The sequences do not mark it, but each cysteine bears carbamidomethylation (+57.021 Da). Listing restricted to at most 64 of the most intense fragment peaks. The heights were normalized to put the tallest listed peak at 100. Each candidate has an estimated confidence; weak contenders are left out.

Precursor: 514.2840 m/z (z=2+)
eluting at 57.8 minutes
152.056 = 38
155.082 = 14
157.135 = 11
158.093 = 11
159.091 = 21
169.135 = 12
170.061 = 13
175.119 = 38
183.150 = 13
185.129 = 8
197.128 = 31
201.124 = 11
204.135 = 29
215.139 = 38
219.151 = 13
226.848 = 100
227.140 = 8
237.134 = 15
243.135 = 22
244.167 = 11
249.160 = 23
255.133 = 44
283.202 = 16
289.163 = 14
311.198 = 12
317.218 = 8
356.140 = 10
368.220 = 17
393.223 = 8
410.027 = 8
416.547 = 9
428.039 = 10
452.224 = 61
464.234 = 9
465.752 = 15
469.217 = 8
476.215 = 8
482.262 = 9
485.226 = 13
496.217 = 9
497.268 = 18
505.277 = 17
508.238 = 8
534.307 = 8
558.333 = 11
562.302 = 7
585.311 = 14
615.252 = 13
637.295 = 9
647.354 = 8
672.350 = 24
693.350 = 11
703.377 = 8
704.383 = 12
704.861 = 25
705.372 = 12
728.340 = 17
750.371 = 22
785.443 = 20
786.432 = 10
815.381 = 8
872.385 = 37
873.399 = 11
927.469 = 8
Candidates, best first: {"ELLSHMIGK": "99%"}
Mods: none
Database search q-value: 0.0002
From protein: ATP-dependent RNA helicase RhlE (rhlE, P25888)
Residues: 234-242
Residues whose order the peaks leave open: E1-L2, H5-M6, G8-K9
Explained peaks: 204.135 [y2 +GK], 317.218 [y3 +I], 585.311 [y5 +HM], 672.350 [y6 +S], 785.443 [y7 +L], 393.223 [y7++], 243.135 [b2 +EL], 562.302 [b5-H2O], 693.350 [b6-H2O], 215.139 [a2], 505.277 [p-H2O++]

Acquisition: Sample from Escherichia coli. The sample: material: cells. The peptides come from proteins digested with trypsin. Note that fragmentation was by HCD.